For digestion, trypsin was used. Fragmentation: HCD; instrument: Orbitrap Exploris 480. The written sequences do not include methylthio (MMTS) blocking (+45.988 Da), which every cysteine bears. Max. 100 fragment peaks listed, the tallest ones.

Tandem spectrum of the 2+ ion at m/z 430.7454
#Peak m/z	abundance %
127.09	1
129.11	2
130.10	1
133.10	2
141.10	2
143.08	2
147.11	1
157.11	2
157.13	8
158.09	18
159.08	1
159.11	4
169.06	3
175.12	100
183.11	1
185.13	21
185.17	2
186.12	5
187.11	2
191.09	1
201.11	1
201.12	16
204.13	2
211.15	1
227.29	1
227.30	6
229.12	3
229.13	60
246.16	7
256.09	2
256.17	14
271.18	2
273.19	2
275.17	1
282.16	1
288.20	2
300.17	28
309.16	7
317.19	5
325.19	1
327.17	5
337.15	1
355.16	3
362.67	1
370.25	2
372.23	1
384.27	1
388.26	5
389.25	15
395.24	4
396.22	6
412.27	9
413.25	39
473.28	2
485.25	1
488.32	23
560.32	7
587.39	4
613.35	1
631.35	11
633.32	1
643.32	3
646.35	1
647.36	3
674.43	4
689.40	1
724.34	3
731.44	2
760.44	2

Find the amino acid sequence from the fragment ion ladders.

At charge 2+, a precursor m/z of 430.7454 gives a neutral mass of 859.476 Da.

y ions: C-terminus first, starting mass water plus a proton (19.018):
y1 175.12: +156.10 = R
y2 288.20: +113.08 = L/I
y3 389.25: +101.05 = T
y4 488.32: +99.07 = V
y5 587.39: +99.07 = V
y6 674.43: +87.04 = S
y7 731.44: +57.01 = G
Last y ion to whole peptide (MH+): 129.04 = E

Sequence matched: EGSVVTLR (theoretical mass 859.476 Da). The mass differences alone cannot distinguish L from I.

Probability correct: 99%
Fragment matches: 175.12 [y(1)+] | 288.20 [y(2)+] | 389.25 [y(3)+] | 488.32 [y(4)+] | 587.39 [y(5)+] | 674.43 [y(6)+] | 731.44 [y(7)+] | 157.11 [y(1)-H2O+] | 158.09 [y(1)-NH3+] | 271.18 [y(2)-NH3+] | 372.23 [y(3)-NH3+] | 169.06 [b(2)-H2O+] | 256.09 [b(3)-H2O+] | 355.16 [b(4)-H2O+] | 159.08 [a(2)+] | 129.11 [immonium R]